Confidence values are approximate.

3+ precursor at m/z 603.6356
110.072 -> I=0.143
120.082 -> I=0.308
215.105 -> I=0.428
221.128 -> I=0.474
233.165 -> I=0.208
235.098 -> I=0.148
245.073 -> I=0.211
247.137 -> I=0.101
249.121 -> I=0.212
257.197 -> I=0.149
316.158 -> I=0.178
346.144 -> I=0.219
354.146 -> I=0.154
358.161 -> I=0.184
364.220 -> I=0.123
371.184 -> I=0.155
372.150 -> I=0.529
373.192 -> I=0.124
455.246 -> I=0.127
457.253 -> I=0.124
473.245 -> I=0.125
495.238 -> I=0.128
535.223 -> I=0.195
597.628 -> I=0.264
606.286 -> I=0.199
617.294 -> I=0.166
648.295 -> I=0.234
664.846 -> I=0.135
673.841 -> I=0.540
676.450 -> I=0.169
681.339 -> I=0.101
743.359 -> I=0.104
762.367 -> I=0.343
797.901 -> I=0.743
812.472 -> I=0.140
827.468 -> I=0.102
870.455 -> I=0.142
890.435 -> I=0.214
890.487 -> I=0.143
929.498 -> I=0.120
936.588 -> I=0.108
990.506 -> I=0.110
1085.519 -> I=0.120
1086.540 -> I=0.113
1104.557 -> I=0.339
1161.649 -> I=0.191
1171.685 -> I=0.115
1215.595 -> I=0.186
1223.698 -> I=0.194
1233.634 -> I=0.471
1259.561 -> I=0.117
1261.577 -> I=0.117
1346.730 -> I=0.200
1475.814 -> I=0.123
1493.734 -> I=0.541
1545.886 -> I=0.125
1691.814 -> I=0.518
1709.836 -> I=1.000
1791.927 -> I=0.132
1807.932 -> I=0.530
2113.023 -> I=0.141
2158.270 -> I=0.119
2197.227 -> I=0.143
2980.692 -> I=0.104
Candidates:
- VDTFLEDVKNLYHSE, 99%
Modifications: none
Formula: C81H121N19O28
Theoretical neutral mass: 1807.8628 Da
Explained intensity: 58%
Bond coverage: 13 of 14
Source protein: Alpha-1-antiproteinase (SERPINA1, P34955)
Residues: 149-163
Species: Bos taurus
Assignments:
mz,ion
110.072,immonium H
120.082,immonium F
215.105,b2+
235.098,y2+
316.158,b3+
354.146,y3-H2O+
358.161,int. LED
372.150,y3+
457.253,int. DVKN
495.238,y8++
535.223,y4+
597.628,p-H2O+++
617.294,y10++
648.295,y5+
664.846,y11-H2O++
673.841,y11++
762.367,y6+
797.901,y13++
890.435,y7+
1086.540,y9-H2O+
1104.557,y9+
1215.595,y10-H2O+
1233.634,y10+
1493.734,y12+
1691.814,y14-H2O+
1709.836,y14+

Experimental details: Biological source: Homo sapiens. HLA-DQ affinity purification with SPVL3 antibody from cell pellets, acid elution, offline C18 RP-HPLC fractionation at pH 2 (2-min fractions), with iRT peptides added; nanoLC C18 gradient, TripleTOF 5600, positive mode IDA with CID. The sample: run type: fraction series; strain: IHW09023; material: HLA-homozygous B lymphoblastoid cells; medium: RPMI with 15% fetal bovine serum and sodium pyruvate; extract: HLA-DQ-bound peptides (SPVL3 antibody affinity eluate); fraction: RP-HPLC fraction 25. A protease was not used on the sample before the peptides were measured. Instrument for these spectra: TripleTOF 5600.